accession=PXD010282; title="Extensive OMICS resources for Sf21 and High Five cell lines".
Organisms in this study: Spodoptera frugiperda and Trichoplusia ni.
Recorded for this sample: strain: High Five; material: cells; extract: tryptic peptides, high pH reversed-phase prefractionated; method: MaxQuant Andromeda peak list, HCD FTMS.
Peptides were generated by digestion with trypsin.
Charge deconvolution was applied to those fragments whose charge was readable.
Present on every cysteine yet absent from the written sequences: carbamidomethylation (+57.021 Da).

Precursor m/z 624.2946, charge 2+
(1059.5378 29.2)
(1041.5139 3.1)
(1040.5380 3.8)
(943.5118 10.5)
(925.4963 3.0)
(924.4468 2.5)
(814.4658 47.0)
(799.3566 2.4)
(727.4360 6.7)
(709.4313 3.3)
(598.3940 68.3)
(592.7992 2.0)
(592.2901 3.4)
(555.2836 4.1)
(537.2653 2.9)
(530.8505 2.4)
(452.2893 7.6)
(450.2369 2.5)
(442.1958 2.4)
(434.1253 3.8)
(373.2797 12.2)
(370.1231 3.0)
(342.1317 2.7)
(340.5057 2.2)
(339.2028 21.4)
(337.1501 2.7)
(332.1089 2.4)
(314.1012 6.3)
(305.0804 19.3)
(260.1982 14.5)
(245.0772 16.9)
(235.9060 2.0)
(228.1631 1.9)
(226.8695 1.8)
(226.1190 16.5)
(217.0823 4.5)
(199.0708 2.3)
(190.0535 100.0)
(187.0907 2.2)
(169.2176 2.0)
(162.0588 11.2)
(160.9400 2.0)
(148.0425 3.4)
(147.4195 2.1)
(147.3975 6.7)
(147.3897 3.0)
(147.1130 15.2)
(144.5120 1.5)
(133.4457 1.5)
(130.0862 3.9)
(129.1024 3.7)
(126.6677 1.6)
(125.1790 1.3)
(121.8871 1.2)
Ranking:
1. [+42.0106]-M[+15.9949]DESEPQLLK (very high, 99%)
Molecular formula: C52H86N12O21S | Calculated monoisotopic mass: 1246.5751 Da | Error: -0.4 ppm | Bonds covered: 8 of 9 | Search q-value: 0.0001 | Source protein: non-specific serine/threonine protein kinase (LOC113494461, A0A7E5VK74) | Protein positions: 1-10 | Precursor neutral mass: 1246.575 Da | Residues whose order the peaks leave open: P6-Q7
Matched peaks:
b1+: 190.0535
y5+: 598.3940
y7+: 814.4658
int(PQL): 339.2028
b2+: 305.0804
int(DE): 245.0772
int(PQ): 226.1190
y1+: 147.1130
y2+: 260.1982
y3+: 373.2797
a1+: 162.0588
y8+: 943.5118
int(PQLL): 452.2893
y6+: 727.4360
int(DES-H2O): 314.1012
int(ES): 217.0823
y1-NH3+: 130.0862
b3+: 434.1253
y1-H2O+: 129.1024
y6-H2O+: 709.4313
y9-NH3+: 1041.5139
y8-H2O+: 925.4963
b3-CH4SO+: 370.1231
int(SEPQ): 442.1958
int(DES): 332.1089
int(ES-H2O): 199.0708